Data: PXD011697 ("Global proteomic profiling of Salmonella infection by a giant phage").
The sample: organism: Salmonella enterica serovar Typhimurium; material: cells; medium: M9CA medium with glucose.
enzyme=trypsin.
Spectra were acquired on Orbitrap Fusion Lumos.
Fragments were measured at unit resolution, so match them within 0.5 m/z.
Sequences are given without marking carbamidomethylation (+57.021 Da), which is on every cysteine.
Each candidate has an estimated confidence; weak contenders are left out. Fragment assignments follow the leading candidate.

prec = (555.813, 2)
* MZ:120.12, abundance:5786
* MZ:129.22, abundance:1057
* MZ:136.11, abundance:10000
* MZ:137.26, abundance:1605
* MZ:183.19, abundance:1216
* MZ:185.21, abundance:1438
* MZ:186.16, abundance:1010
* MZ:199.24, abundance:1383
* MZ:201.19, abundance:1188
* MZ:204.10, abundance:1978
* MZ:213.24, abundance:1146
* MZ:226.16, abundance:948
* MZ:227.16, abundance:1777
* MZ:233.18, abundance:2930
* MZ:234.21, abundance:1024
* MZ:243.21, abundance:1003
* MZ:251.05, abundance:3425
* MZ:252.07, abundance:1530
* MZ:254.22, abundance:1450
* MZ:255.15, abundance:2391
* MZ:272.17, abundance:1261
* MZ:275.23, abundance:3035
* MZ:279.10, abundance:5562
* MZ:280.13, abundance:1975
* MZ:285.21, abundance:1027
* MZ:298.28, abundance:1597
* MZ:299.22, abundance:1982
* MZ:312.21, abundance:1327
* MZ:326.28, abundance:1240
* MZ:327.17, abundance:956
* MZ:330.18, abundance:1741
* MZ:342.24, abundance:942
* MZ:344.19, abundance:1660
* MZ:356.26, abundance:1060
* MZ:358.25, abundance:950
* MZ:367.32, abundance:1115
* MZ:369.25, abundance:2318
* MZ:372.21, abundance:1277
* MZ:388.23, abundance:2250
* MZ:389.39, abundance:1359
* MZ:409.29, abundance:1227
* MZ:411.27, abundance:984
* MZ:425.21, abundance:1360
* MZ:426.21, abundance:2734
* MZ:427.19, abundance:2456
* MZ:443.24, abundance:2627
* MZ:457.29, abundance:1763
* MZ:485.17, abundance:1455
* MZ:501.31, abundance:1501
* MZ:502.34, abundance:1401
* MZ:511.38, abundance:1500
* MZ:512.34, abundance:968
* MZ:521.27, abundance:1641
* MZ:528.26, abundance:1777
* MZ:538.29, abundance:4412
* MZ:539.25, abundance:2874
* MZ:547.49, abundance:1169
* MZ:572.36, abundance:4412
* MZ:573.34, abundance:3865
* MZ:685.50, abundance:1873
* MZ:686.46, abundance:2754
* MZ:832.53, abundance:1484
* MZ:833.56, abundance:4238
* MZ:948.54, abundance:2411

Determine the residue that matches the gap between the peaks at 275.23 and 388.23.
Spacing 113.00 -> leucine or isoleucine (L/I), residue mass 113.08.

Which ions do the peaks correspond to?
* 204.10 = y2
* 275.23 = y3
* 388.23 = y4
* 501.31 = y5
* 572.36 = y6
* 685.50 = y7
* 832.53 = y8
* 279.10 = b2
* 426.21 = b3
* 539.25 = b4
* 521.27 = b4-H2O
* 251.05 = a2
* 120.12 = F immonium

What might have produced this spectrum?
1) YDFLALLAGK - high

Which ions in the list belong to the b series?
b2, b3 and b4.

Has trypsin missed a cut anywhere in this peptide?
No, none.

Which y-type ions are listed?
y2, y3, y4, y5, y6, y7 and y8.

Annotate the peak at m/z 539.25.
m/z 539.25 is assigned as b4, that is, the first 4 residues (YDFL), charge 1+.